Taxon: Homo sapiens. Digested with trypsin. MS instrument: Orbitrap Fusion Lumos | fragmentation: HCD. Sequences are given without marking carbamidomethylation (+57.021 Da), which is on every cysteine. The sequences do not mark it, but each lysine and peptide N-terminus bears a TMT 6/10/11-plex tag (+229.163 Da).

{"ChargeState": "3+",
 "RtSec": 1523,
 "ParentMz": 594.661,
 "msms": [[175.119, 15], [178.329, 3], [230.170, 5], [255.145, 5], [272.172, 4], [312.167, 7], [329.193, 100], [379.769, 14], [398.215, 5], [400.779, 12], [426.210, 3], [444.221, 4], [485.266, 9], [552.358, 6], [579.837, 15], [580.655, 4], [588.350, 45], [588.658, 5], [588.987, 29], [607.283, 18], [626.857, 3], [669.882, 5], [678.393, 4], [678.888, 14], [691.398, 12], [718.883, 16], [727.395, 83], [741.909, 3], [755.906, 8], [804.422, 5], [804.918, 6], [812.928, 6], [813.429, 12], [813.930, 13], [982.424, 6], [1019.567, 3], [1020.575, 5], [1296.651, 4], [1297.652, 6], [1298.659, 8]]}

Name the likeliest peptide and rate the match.
KGRPYDYN[+0.9840]GPR
Probability: 0.99
Lower-ranked matches: none in contention

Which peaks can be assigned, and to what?
y1 (175.119) | tag ion (230.170) | y2-NH3 (255.145) | y2 (272.172) | y3-NH3 (312.167) | y3 (329.193) | b3 2+ (400.779) | y4-H2O (426.210) | y4 (444.221) | b6-NH3 2+ (579.837) | b6 2+ (588.350) | precursor-H2O 3+ (588.658) | precursor-NH3 3+ (588.987) | y5 (607.283) | b7 2+ (669.882) | b8-NH3 2+ (718.883) | b8 2+ (727.395) | b9 2+ (755.906) | y8 (982.424)

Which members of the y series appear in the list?
y1, y2, y3, y4, y5 and y8.

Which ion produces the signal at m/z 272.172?
m/z 272.172 is labelled y2, which refers to the last 2 residues (PR), charge 1+.

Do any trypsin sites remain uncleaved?
Missed cleavage count: 1; located after K1.